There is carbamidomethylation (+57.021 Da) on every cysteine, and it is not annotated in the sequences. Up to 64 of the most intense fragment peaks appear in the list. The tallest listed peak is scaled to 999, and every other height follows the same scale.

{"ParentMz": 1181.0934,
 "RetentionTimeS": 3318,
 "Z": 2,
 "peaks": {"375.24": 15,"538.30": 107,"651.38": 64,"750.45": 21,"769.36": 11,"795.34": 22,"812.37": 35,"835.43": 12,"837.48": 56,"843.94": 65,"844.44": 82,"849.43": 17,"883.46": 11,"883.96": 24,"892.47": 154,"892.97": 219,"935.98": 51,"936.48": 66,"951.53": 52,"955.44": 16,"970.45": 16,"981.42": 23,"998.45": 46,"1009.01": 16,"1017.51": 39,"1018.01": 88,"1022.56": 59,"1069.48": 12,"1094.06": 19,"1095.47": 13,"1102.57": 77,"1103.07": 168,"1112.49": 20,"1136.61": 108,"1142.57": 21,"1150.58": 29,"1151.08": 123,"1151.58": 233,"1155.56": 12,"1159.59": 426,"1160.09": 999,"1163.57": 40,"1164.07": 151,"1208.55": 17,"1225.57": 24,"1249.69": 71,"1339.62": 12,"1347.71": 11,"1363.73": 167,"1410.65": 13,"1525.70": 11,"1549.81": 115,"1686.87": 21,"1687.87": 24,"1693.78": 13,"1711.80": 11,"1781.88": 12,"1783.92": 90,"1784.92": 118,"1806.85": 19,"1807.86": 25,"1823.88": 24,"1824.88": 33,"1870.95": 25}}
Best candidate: [Carbamyl]-NGIYSPHWNLNANSVIYVTR
Reliability: likely, 65%
Runners-up: anything else - unlikely, 35%
Measured neutral mass: 2360.172 Da
Fragment assignments: 375.24 y3, 538.30 y4, 651.38 y5, 750.45 y6, 795.34 b7-17, 812.37 b7, 835.43 y14-17^2+, 837.48 y7, 843.94 y14^2+, 844.44 y14^2+ M+1, 883.46 y15-18^2+, 883.96 y15-17^2+, 892.47 y15^2+, 892.97 y15^2+ M+1, 935.98 y16^2+, 936.48 y16^2+ M+1, 951.53 y8, 970.45 a8, 981.42 b8-17, 998.45 b8, 1009.01 y17-17^2+, 1017.51 y17^2+, 1018.01 y17^2+ M+1, 1022.56 y9, 1094.06 y19-17^2+, 1095.47 b9-17, 1102.57 y19^2+, 1103.07 y19^2+ M+1, 1112.49 b9, 1136.61 y10, 1208.55 b10-17, 1225.57 b10, 1249.69 y11, 1339.62 b11, 1363.73 y12, 1410.65 b12, 1549.81 y13, 1686.87 y14, 1687.87 y14 M+1, 1693.78 b15-17, 1783.92 y15, 1784.92 y15 M+1, 1806.85 b16-17, 1807.86 b16-17 M+1, 1823.88 b16, 1824.88 b16 M+1, 1870.95 y16

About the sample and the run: enzyme=trypsin. Fragmentation was carried out by CID, with LTQ Orbitrap as the instrument.